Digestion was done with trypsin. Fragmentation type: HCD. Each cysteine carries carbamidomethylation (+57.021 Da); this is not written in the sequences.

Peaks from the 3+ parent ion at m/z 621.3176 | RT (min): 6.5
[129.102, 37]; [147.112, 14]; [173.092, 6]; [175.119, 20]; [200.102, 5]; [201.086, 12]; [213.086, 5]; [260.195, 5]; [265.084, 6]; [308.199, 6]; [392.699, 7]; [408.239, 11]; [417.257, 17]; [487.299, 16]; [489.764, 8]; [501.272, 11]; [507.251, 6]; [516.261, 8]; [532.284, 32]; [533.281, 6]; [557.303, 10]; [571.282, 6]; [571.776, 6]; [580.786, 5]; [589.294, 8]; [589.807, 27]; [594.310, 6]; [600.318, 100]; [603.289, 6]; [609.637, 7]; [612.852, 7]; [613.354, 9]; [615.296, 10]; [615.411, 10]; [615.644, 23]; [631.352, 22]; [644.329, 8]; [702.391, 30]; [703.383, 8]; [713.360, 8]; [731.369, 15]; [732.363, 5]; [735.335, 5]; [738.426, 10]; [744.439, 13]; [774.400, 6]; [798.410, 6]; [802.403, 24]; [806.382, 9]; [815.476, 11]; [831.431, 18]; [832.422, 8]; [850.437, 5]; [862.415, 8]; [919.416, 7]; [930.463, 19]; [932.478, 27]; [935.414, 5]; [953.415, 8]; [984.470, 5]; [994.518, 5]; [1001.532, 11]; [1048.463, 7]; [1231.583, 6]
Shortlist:
  SREALSSAQTEAVN(deam)NKR [fairly confident]
Formula: C74H128N26O30 | Monoisotopic mass: 1860.9290 Da | Explained intensity: 39% | Measured neutral mass: 1860.931 Da
Ions assigned:
[129.102, 37] = ?; [147.112, 14] = ?; [173.092, 6] = ?; [175.119, 20] = y1; [200.102, 5] = ?; [201.086, 12] = ?; [213.086, 5] = ?; [260.195, 5] = ?; [265.084, 6] = ?; [308.199, 6] = ?; [392.699, 7] = b8-H2O²⁺; [408.239, 11] = ?; [417.257, 17] = y3; [487.299, 16] = ?; [489.764, 8] = ?; [501.272, 11] = ?; [507.251, 6] = b10-H2O²⁺; [516.261, 8] = b10²⁺; [532.284, 32] = y4; [533.281, 6] = ?; [557.303, 10] = b5; [571.282, 6] = ?; [571.776, 6] = b11-H2O²⁺; [580.786, 5] = b11²⁺; [589.294, 8] = ?; [589.807, 27] = ?; [594.310, 6] = ?; [600.318, 100] = ?; [603.289, 6] = ?; [609.637, 7] = ?; [612.852, 7] = ?; [613.354, 9] = ?; [615.296, 10] = ?; [615.411, 10] = ?; [615.644, 23] = p-NH3³⁺; [631.352, 22] = y5; [644.329, 8] = b6; [702.391, 30] = y6; [703.383, 8] = ?; [713.360, 8] = b7-H2O; [731.369, 15] = b7; [732.363, 5] = ?; [735.335, 5] = ?; [738.426, 10] = ?; [744.439, 13] = ?; [774.400, 6] = ?; [798.410, 6] = ?; [802.403, 24] = b8; [806.382, 9] = ?; [815.476, 11] = ?; [831.431, 18] = y7; [832.422, 8] = ?; [850.437, 5] = ?; [862.415, 8] = ?; [919.416, 7] = ?; [930.463, 19] = b9; [932.478, 27] = y8; [935.414, 5] = ?; [953.415, 8] = ?; [984.470, 5] = ?; [994.518, 5] = ?; [1001.532, 11] = ?; [1048.463, 7] = ?; [1231.583, 6] = b12